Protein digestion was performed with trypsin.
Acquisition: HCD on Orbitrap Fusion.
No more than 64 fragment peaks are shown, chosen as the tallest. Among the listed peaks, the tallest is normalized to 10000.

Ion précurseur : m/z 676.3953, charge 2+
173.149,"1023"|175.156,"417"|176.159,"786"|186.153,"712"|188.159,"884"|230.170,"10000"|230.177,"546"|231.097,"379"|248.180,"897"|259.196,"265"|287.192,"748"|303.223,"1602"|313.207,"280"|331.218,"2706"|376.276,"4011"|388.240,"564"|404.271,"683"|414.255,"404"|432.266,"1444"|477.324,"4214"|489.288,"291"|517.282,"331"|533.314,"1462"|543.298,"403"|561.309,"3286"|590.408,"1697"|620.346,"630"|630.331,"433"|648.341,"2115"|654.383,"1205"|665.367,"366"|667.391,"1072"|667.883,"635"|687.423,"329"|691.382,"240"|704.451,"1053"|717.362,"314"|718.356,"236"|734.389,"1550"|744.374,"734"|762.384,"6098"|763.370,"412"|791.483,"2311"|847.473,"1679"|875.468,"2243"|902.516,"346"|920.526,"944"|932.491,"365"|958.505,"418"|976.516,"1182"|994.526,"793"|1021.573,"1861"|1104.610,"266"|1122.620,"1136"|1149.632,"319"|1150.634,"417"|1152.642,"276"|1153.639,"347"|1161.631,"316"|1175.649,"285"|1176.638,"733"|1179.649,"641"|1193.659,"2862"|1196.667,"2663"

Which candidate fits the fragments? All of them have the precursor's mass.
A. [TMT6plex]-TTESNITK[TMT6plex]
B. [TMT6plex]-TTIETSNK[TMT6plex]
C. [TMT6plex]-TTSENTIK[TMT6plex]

A, that is, [TMT6plex]-TTESNITK[TMT6plex]. Matched b and y ions stand at 14 for A, 6 for B and 10 for C.

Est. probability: 99%
Peak identities: cleaved tag (230.17), int. TE (231.10), a1 (303.22), b1 (331.22), y1 (376.28), a2 (404.27), b2-H2O (414.26), b2 (432.27), y2 (477.32), a3 (533.31), b3-H2O (543.30), b3 (561.31), y3 (590.41), a4 (620.35), b4-H2O (630.33), b4 (648.34), parent-H2O 2+ (667.39), parent-NH3 2+ (667.88), y4-NH3 (687.42), y4 (704.45), a5 (734.39), b5-H2O (744.37), b5 (762.38), y5 (791.48), a6 (847.47), b6 (875.47), y6-H2O (902.52), y6 (920.53), b7-H2O (958.51), b7 (976.52), y7 (1021.57)